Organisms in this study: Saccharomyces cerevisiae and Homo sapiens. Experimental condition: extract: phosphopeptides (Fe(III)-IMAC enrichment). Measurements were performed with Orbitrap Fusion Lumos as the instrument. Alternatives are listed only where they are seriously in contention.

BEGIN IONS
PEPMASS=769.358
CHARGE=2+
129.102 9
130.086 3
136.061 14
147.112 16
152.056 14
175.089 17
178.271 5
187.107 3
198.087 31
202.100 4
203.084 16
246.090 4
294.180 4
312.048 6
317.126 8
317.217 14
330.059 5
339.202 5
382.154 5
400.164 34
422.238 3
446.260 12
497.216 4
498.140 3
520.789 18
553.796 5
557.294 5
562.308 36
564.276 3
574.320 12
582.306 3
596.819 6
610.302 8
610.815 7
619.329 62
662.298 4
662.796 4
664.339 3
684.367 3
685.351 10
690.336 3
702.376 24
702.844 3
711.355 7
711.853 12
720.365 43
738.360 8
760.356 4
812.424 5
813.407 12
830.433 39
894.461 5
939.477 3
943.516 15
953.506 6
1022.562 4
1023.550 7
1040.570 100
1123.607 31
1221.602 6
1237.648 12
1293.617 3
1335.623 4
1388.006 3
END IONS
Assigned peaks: 147.112 (y1) | 317.217 (y3) | 446.260 (y4) | 574.320 (y5) | 702.376 (y6) | 830.433 (y7) | 943.516 (y8) | 1040.570 (y9) | 520.789 (y9 2+) | 1335.623 (y11) | 203.084 (b2) | 317.126 (b3) | 498.140 (b4) | 129.102 (y1-H2O) | 130.086 (y1-NH3) | 557.294 (y5-NH3) | 684.367 (y6-H2O) | 685.351 (y6-NH3) | 812.424 (y7-H2O) | 813.407 (y7-NH3) | 1022.562 (y9-H2O) | 1023.550 (y9-NH3) | 1123.607 (y10-H3PO4) | 562.308 (y10-H3PO4 2+) | 1237.648 (y11-H3PO4) | 619.329 (y11-H3PO4 2+) | 400.164 (b4-H3PO4) | 497.216 (b5-H3PO4) | 610.302 (b6-H3PO4) | 738.360 (b7-H3PO4) | 1293.617 (b12-H3PO4) | 175.089 (a2) | 720.365 (precursor-H3PO4 2+) | 760.356 (precursor-H2O 2+) | 246.090 (int MN) | 339.202 (int PLQ)
Candidates:
1. AMNT[Phospho]PLQQQEGLK [confident, 99%]
Modified residues: phosphorylation on T4
Formula: C61H105N18O24PS